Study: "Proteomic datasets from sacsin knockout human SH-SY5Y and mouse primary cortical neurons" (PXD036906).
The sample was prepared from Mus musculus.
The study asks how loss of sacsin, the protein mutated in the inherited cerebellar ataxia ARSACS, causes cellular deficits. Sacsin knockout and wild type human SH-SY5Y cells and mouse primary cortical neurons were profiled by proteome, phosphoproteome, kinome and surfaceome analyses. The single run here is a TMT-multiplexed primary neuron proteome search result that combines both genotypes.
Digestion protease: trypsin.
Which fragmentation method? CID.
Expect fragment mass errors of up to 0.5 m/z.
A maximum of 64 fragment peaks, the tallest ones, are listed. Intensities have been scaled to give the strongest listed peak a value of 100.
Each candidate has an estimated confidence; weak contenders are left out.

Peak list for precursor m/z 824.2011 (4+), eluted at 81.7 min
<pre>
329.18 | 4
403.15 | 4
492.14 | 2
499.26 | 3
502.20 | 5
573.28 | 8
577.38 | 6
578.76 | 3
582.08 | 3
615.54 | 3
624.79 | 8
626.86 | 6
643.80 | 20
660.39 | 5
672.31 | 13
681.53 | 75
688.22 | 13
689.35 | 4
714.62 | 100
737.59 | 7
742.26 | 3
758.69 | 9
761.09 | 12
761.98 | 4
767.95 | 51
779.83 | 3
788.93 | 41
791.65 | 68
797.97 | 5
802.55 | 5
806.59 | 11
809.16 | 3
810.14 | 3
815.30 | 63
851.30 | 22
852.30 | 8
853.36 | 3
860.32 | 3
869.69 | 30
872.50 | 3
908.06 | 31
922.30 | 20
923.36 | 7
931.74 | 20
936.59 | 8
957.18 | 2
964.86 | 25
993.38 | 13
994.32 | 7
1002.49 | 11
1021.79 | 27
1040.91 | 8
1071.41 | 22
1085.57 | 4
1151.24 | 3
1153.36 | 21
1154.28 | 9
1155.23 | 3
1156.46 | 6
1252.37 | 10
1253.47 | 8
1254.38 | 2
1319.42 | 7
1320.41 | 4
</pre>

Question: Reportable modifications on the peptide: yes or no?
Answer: Yes (a TMT 6/10/11-plex tag on the N-terminus, a TMT 6/10/11-plex tag on K6 and carbamidomethylation on C17).

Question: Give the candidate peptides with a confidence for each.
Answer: (tmt)-RYQNLK(tmt)PIGSGAQGIVC(cam)AAYDAVLDR
Assignment confidence: 0.99

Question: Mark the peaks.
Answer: 403.15 -> y3, 502.20 -> y4, 573.28 -> y5, 626.86 -> y11^2, 643.80 -> b14^3, 681.53 -> b15^3, 688.22 -> y6, 689.35 -> y6+i, 714.62 -> b16^3, 767.95 -> b17^3, 791.65 -> b18^3, 815.30 -> b19^3, 851.30 -> y7, 852.30 -> y7+i, 869.69 -> b20^3, 872.50 -> b12^2, 908.06 -> b21^3, 922.30 -> y8, 923.36 -> y8+i, 931.74 -> b22^3, 936.59 -> b13^2, 964.86 -> b14^2, 993.38 -> y9, 994.32 -> y9+i, 1002.49 -> b24^3, 1021.79 -> b15^2, 1071.41 -> b16^2, 1151.24 -> b17^2, 1153.36 -> y10, 1154.28 -> y10+i, 1252.37 -> y11 or y22^2

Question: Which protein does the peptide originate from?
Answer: Mitogen-activated protein kinase 10 (Mapk10, Q61831), residues 63 to 88.

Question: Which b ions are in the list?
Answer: b12, b13, b14, b15, b16, b17, b18, b19, b20, b21, b22 and b24.